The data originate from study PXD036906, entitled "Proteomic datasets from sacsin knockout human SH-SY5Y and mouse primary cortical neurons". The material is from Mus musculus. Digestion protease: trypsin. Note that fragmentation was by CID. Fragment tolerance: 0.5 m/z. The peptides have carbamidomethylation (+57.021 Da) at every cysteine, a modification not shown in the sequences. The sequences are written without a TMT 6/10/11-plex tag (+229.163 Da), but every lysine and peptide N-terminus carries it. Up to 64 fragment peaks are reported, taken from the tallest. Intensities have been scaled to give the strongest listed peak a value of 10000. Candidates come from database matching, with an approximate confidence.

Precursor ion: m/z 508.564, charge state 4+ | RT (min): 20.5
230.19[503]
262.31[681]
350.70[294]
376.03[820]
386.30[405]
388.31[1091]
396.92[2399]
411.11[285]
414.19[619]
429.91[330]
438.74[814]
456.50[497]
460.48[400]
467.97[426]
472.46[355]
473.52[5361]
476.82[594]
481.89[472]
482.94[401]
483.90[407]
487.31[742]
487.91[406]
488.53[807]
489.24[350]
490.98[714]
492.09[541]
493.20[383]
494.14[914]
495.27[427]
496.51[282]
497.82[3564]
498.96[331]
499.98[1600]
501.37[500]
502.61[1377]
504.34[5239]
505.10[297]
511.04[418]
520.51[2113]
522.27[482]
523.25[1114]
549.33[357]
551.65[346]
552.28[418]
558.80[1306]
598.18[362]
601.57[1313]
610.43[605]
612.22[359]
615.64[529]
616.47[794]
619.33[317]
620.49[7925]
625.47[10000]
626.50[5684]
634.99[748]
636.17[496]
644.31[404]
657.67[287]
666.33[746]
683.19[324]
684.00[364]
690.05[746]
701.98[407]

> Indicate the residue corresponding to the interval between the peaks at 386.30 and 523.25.
Measured gap 136.95 versus residue mass 137.06: a match to histidine (H).

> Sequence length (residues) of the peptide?
14 amino acid residues.

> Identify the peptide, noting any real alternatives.
GVHLRPVNQTARPK, firm

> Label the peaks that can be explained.
y1 (376.03), b2 (386.30), b5++ (396.92), y2 (473.52), p-H2O++++ (504.34), b12+++ (520.51), b3 (523.25), y9++ (620.49)

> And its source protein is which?
Shootin-1 (Shtn1, Q8K2Q9), residues 420 to 433.

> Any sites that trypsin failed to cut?
Zero.

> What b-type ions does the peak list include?
b2, b3, b5 and b12.

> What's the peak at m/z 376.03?
m/z 376.03, ion y1, the last residue (K), charge 1+.